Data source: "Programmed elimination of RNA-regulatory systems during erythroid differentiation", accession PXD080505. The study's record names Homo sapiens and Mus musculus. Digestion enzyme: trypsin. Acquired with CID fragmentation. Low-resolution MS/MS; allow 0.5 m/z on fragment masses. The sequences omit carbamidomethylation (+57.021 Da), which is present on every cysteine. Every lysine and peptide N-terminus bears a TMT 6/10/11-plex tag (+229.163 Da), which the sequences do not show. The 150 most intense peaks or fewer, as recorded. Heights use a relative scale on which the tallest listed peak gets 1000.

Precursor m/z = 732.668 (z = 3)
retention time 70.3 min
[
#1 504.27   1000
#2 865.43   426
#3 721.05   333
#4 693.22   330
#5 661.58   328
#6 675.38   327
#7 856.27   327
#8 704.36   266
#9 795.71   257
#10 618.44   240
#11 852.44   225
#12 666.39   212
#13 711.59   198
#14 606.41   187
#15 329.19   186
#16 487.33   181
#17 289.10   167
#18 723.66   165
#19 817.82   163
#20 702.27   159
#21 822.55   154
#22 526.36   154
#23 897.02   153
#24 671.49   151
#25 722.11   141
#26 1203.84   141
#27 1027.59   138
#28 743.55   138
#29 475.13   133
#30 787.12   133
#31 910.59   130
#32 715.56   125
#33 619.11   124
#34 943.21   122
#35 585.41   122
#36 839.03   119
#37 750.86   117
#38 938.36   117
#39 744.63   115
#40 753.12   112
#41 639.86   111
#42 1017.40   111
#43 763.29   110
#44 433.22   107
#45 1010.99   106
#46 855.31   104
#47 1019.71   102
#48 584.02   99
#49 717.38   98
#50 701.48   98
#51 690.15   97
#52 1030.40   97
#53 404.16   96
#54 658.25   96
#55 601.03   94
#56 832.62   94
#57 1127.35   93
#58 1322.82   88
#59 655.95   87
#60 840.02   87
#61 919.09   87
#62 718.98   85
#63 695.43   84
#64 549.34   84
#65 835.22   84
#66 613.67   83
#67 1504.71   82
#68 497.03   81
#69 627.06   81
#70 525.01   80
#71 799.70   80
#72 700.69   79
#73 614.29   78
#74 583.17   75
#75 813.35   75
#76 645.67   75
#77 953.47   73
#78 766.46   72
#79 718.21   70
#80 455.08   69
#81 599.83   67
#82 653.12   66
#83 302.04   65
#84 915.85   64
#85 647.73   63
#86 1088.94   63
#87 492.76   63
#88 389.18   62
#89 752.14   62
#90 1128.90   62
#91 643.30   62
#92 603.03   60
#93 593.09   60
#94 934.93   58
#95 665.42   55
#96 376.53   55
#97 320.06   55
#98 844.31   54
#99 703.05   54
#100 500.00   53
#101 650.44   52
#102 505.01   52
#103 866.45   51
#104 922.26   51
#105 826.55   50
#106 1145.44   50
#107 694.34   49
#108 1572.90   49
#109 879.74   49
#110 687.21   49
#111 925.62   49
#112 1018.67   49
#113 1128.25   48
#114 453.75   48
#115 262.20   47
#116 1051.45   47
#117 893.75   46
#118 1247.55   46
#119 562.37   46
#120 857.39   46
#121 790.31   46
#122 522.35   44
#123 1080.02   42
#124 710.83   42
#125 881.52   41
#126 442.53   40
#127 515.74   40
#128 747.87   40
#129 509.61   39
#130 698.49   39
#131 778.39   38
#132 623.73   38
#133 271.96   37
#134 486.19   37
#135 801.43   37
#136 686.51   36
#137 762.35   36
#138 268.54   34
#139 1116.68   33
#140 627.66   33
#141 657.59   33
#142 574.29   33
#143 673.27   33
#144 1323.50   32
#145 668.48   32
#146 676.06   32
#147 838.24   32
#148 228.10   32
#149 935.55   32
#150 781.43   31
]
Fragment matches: {"289.10": "y2", "329.19": "b1", "404.16": "y3", "475.13": "y4", "515.74": "y9²⁺", "618.44": "b8-H2O²⁺", "661.58": "b9-H2O²⁺", "666.39": "y11²⁺", "693.22": "y6", "694.34": "y6 M+1", "702.27": "b4", "747.87": "y12²⁺", "795.71": "b11²⁺", "852.44": "b12-H2O²⁺", "856.27": "y7", "857.39": "y7 M+1", "865.43": "b5", "866.45": "b5 M+1", "897.02": "b13²⁺", "943.21": "y8", "1030.40": "y9", "1051.45": "b6", "1127.35": "y10-H2O", "1128.25": "y10-H2O M+1", "1145.44": "y10"}
Best hit: VPEFYWDSSYSMADNR, probability 0.99
Monoisotopic mass: 2194.9833 Da
Intensity explained: 26%
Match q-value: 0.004
Stretches of unproven order: P2-F4, N15-R16